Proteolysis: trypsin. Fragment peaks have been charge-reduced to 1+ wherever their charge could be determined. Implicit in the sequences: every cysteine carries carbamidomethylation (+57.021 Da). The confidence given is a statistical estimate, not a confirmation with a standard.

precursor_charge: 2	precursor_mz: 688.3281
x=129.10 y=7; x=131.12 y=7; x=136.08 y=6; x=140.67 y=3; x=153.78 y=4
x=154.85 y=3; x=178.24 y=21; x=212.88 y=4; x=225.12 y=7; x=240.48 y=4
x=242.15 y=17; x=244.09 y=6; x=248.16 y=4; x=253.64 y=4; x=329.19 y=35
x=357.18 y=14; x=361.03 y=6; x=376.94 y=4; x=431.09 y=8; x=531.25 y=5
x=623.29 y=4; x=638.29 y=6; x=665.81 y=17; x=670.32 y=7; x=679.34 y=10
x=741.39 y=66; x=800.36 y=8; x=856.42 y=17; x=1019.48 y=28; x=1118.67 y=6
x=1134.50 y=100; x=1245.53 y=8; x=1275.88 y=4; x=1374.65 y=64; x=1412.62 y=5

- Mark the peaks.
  {"y3": 329.19, "y5": 531.25, "y7": 741.39, "y8": 856.42, "y9": 1019.48, "y10": 1134.50, "b2": 242.15, "b3": 357.18, "y11-NH3": 1245.53, "b2-NH3": 225.12, "int(QD)": 244.09, "immonium Y": 136.08}

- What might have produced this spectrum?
  - IQDYDPISDGPR - 99%

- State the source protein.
  LIM zinc-binding domain-containing Nebulette isoform X1 (LOC118279653, A0A9R0E569, Spodoptera frugiperda), residues 246 to 257 (not unique: other genes encoding it, 2).

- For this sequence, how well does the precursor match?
  Compared with the calculated m/z (688.3281), the error amounts to +0.1 ppm.

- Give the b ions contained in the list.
  b2 and b3.